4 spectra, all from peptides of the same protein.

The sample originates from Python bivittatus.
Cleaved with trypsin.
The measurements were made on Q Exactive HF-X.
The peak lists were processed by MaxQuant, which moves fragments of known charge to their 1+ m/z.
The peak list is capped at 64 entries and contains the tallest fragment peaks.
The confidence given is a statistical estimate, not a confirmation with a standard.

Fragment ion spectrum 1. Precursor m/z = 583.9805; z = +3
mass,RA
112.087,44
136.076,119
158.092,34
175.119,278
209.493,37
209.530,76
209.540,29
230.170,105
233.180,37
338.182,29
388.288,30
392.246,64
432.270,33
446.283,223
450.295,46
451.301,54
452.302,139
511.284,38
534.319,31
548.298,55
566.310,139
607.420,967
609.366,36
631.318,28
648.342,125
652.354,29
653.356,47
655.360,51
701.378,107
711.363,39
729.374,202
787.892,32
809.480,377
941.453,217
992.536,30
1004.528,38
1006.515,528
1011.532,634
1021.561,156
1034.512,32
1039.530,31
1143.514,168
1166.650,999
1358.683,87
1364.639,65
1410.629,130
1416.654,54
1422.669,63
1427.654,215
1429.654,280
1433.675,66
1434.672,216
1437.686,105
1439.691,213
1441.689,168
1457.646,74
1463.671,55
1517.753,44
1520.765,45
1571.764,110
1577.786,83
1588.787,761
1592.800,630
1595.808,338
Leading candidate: (+304.21)-SSSYPDSN(+0.98)K(+304.21)R (confident, 99%)
Ions assigned:
| m/z | ion |
|---|---|
| 112.09 | imm. R-NH3 |
| 136.08 | imm. Y |
| 158.09 | y(1)-NH3+ |
| 175.12 | y(1)+ |
| 392.25 | b(1)+ |
| 511.28 | y(6)++ |
| 548.30 | b(3)-H2O+ |
| 566.31 | b(3)+ |
| 607.42 | y(2)+ |
| 701.38 | a(4)+ |
| 711.36 | b(4)-H2O+ |
| 729.37 | b(4)+ |
| 809.48 | y(4)+ |
| 941.45 | b(6)+ |
| 1004.53 | y(6)-NH3+ |
| 1021.56 | y(6)+ |
| 1143.51 | b(8)+ |
| 1358.68 | y(9)+ |

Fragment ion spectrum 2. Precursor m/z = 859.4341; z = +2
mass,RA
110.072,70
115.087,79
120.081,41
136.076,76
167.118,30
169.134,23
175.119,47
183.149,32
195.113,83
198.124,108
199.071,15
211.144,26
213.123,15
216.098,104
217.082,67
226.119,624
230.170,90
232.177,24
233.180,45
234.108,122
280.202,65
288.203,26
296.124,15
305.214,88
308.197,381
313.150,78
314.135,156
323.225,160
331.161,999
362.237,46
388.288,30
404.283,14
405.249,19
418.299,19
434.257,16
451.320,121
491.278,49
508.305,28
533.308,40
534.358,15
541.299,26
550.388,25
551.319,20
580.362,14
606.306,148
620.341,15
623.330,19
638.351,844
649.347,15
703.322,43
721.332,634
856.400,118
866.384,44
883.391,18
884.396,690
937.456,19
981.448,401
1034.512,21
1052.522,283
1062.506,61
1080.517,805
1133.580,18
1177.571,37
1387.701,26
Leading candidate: (+304.21)-GEDDYPVPPIPQS (confident, 99%)
Ions assigned:
| m/z | ion |
|---|---|
| 136.08 | imm. Y |
| 167.12 | int(PP-CO) |
| 183.15 | int(PI-CO) |
| 195.11 | int(PP) |
| 198.12 | int(PQ-CO) |
| 211.14 | int(PI) |
| 216.10 | y(2)-H2O+ |
| 217.08 | y(2)-NH3+ |
| 226.12 | int(PQ) |
| 234.11 | y(2)+ |
| 305.21 | whole tag |
| 308.20 | int(PPI) |
| 313.15 | y(3)-H2O+ |
| 314.14 | y(3)-NH3+ |
| 331.16 | y(3)+ |
| 362.24 | b(1)+ |
| 405.25 | int(PPIP) |
| 491.28 | b(2)+ |
| 533.31 | int(PPIPQ) |
| 541.30 | y(5)+ |
| 606.31 | b(3)+ |
| 620.34 | y(6)-H2O+ |
| 638.35 | y(6)+ |
| 703.32 | b(4)-H2O+ |
| 721.33 | b(4)+ |
| 856.40 | a(5)+ |
| 866.38 | b(5)-H2O+ |
| 884.40 | b(5)+ |
| 981.45 | b(6)+ |
| 1052.52 | a(7)+ |
| 1062.51 | b(7)-H2O+ |
| 1080.52 | b(7)+ |
| 1177.57 | b(8)+ |
| 1387.70 | b(10)+ |

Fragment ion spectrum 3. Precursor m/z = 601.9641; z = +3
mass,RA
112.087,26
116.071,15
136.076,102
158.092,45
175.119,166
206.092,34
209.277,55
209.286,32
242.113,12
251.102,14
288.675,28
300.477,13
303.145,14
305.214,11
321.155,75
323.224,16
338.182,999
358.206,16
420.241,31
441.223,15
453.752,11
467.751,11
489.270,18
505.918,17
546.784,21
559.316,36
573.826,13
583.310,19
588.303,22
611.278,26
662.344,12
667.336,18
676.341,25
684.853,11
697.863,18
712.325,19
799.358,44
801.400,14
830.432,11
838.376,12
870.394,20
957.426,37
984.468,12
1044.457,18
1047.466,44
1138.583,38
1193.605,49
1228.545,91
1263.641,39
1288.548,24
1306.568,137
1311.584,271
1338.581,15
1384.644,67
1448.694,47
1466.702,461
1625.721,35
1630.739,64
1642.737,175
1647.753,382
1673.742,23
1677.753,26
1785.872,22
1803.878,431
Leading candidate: (+304.21)-DRPSSSASTASDYR (confident, 99%)
Ions assigned:
| m/z | ion |
|---|---|
| 112.09 | imm. R-NH3 |
| 136.08 | imm. Y |
| 158.09 | y(1)-NH3+ |
| 175.12 | y(1)+ |
| 288.68 | b(2)++ |
| 305.21 | whole tag |
| 321.16 | y(2)-NH3+ |
| 338.18 | y(2)+ |
| 420.24 | b(1)+ |
| 467.75 | b(6)++ |
| 546.78 | b(8)++ |
| 559.32 | b(2)-NH3+ |
| 588.30 | b(9)-H2O++ |
| 611.28 | y(5)+ |
| 667.34 | b(11)-H2O++ |
| 676.34 | b(11)++ |
| 712.33 | y(6)+ |
| 799.36 | y(7)+ |
| 830.43 | b(5)-NH3+ |
| 870.39 | y(8)+ |
| 957.43 | y(9)+ |
| 1044.46 | y(10)+ |
| 1193.61 | b(9)+ |
| 1228.55 | y(12)+ |
| 1384.64 | y(13)+ |
| 1448.69 | b(12)-H2O+ |
| 1466.70 | b(12)+ |
| 1803.88 | p+ |

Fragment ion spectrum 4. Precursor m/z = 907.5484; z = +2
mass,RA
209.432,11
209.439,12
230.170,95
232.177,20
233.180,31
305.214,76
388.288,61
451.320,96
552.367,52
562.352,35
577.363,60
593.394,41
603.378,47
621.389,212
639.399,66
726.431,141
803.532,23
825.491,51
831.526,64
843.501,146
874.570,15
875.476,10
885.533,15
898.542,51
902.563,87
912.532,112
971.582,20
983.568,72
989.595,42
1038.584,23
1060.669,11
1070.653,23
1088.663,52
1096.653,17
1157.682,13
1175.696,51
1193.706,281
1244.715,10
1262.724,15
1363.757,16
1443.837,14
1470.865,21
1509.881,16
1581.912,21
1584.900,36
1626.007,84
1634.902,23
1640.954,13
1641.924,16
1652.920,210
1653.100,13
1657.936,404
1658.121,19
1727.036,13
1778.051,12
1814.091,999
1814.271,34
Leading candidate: STK(+304.21)PLASVSSTK(+304.21) (confident, 99%)
Ions assigned:
| m/z | ion |
|---|---|
| 305.21 | whole tag |
| 451.32 | y(1)+ |
| 552.37 | y(2)+ |
| 593.39 | a(3)+ |
| 603.38 | b(3)-H2O+ |
| 621.39 | b(3)+ |
| 639.40 | y(3)+ |
| 726.43 | y(4)+ |
| 803.53 | a(5)+ |
| 831.53 | b(5)+ |
| 874.57 | a(6)+ |
| 885.53 | b(6)-NH3+ |
| 898.54 | p-H2O++ |
| 902.56 | b(6)+ |
| 912.53 | y(6)+ |
| 971.58 | b(7)-H2O+ |
| 983.57 | y(7)+ |
| 989.60 | b(7)+ |
| 1060.67 | a(8)+ |
| 1070.65 | b(8)-H2O+ |
| 1088.66 | b(8)+ |
| 1096.65 | y(8)+ |
| 1157.68 | b(9)-H2O+ |
| 1175.70 | b(9)+ |
| 1193.71 | y(9)+ |
| 1244.72 | b(10)-H2O+ |
| 1262.72 | b(10)+ |
| 1626.01 | y(10)+ |
| 1814.09 | p+ |

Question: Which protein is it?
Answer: Sorbin and SH3 domain-containing protein 2 isoform X1 (SORBS2, A0A9F5MUI1).

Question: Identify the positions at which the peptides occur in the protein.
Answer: STKPLASVSSTK (153-164), DRPSSSASTASDYR (602-615), GEDDYPVPPIPQS (837-849), SSSYPDSNKR (876-885).

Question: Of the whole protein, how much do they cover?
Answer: Coverage 4% (49/1261 residues).